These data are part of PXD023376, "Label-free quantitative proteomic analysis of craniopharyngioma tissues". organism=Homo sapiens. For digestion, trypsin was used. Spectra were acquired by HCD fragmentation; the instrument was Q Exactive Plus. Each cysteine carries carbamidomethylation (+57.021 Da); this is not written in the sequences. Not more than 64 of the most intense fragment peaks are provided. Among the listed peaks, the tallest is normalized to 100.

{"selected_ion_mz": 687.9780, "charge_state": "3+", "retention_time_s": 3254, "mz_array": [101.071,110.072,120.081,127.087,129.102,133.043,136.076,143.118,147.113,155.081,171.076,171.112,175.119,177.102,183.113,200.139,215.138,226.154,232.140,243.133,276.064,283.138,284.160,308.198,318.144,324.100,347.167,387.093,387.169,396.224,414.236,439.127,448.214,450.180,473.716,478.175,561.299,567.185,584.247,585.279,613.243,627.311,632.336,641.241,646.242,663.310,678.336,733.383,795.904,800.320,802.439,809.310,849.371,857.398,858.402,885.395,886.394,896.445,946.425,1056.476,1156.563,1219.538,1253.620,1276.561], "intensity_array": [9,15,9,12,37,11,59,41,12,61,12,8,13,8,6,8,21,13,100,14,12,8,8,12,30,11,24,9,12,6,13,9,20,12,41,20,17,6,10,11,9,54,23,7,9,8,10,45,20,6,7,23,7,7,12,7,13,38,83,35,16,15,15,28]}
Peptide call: IEQCDYPPLPGEHYSEK
Estimated probability: 99%
Modifications: only the fixed ones; Theoretical neutral mass: 2060.9150 Da; Precursor error: -1.3 ppm; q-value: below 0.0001; Species: Homo sapiens; Precursor neutral mass: 2060.912 Da; Residues whose order the peaks leave open: I1-E2, Q3-Y6, P8-L9, G11-E12, H13-E16
Assigned peaks: 147.113 y1; 663.310 y5; 849.371 y7; 946.425 y8; 473.716 y8++; 1156.563 y10; 1253.620 y11; 627.311 y11++; 243.133 b2; 809.310 b6; 129.102 y1-H2O; 215.138 a2; 308.198 internal PPL; 439.127 internal CDY; 567.185 internal QCDY; 584.247 internal PGEHY; 101.071 Q immonium; 110.072 H immonium; 133.043 C(cam) immonium; 136.076 Y immonium